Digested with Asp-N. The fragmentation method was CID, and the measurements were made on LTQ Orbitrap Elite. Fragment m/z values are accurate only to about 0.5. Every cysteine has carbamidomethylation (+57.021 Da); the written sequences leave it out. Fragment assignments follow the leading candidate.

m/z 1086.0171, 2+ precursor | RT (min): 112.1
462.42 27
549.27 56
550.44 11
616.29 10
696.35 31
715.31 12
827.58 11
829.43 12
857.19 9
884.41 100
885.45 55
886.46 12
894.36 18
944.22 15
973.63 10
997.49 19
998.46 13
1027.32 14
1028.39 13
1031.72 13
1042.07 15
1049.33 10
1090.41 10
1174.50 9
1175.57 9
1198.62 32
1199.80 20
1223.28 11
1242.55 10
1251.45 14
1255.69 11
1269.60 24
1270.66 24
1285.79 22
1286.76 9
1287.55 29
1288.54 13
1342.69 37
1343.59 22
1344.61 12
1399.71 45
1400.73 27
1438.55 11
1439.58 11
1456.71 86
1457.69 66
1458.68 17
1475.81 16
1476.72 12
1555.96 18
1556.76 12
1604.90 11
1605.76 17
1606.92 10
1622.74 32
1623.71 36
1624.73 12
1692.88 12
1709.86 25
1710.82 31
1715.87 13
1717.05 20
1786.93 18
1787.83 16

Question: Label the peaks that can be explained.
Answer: {"y4": 462.42, "y5": 549.27, "y5 13C": 550.44, "b6": 616.29, "y6": 696.35, "b7": 715.31, "y7": 827.58, "b9": 829.43, "y8": 884.41, "y8 13C": 885.45, "b10": 886.46, "y9": 997.49, "y9 13C": 998.46, "b13": 1174.50, "y11": 1198.62, "y11 13C": 1199.80, "b14-H2O": 1269.60, "b14-H2O 13C": 1270.66, "y12": 1285.79, "y12 13C": 1286.76, "b14": 1287.55, "b14 13C": 1288.54, "y13": 1342.69, "y13 13C": 1343.59, "y14": 1399.71, "y14 13C": 1400.73, "y15": 1456.71, "y15 13C": 1457.69, "b16": 1475.81, "b16 13C": 1476.72, "b17-NH3": 1605.76, "b17-NH3 13C": 1606.92, "b17": 1622.74, "b17 13C": 1623.71, "b18": 1709.86, "b18 13C": 1710.82, "y17": 1715.87, "y18": 1786.93, "y18 13C": 1787.83}

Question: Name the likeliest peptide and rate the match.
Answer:
1. DAVVACVGGGSNSIGMFSPFKA (firm)

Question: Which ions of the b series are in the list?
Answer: b6, b7, b9, b10, b13, b14, b16, b17 and b18.

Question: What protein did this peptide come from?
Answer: Tryptophan synthase (trp2, O13831), residues 519 to 540.